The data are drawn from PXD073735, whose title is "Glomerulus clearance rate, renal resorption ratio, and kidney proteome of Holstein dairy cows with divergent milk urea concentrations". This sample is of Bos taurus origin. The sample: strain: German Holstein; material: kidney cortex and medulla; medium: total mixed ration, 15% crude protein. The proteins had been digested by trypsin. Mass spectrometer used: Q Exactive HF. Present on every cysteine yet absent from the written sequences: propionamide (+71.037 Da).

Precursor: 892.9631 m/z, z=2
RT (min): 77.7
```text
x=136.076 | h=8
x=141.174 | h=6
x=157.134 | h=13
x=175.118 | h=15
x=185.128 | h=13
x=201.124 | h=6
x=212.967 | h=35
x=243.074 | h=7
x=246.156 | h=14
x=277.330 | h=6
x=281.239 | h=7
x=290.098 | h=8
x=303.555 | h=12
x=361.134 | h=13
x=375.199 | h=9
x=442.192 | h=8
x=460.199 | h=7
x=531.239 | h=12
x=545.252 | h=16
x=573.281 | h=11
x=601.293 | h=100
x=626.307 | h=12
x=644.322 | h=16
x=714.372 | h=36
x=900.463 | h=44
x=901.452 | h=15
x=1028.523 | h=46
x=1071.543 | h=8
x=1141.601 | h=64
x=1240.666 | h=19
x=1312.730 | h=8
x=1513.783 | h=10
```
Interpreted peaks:
  175.118 y1+
  246.156 y2+
  375.199 y3+
  601.293 y5+
  714.372 y6+
  900.463 y7+
  1028.523 y8+
  1141.601 y9+
  1240.666 y10+
  1513.783 y13+
  185.128 b2+
  545.252 b6+
  644.322 b7+
  1071.543 b10+
  626.307 b7-H2O+
  157.134 a2+
  201.124 int IS
  290.098 int SSD
  361.134 int SSDA
Match: AISSDAVLQWLPEEAR
Estimated confidence: very strong
Modified residues: none
Molecular formula: C79H125N21O26
Mass error: +0.7 ppm
Matched intensity: 77%
Bonds covered: 11 of 15
Species: Bos taurus